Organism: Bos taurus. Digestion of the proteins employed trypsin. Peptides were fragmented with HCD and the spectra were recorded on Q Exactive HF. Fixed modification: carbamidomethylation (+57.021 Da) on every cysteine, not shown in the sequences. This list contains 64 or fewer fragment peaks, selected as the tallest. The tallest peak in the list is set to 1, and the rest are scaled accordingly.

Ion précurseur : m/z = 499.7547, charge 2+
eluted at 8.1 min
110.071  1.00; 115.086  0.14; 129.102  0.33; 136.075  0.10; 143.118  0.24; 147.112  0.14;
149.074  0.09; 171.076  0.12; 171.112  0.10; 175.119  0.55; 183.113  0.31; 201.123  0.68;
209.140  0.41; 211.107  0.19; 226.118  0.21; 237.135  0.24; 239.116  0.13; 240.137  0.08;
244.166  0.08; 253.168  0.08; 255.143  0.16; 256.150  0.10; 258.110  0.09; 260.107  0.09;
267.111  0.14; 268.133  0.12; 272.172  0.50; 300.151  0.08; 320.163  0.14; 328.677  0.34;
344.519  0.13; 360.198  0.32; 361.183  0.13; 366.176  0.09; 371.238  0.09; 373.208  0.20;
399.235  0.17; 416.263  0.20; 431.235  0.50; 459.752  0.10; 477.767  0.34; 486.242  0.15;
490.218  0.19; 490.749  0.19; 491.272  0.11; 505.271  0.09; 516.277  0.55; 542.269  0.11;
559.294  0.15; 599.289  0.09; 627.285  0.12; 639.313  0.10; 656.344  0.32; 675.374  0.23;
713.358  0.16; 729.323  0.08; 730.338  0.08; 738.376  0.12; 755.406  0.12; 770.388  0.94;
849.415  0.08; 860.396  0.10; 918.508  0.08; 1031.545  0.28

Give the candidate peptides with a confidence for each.
EVGGPQAGGAR (0.99)

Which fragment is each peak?
770.39 [y_9], 201.12 [a_2], 175.12 [y_1], 431.24 [y_5], 328.68 [y_7 2+], 656.34 [y_7], 360.20 [y_4], 211.11 [b_2-H2O], 490.75 [parent-H2O 2+], 559.29 [y_6], 320.16 [y_7-NH3 2+], 542.27 [y_6-NH3], 639.31 [b_7]

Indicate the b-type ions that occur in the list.
b7.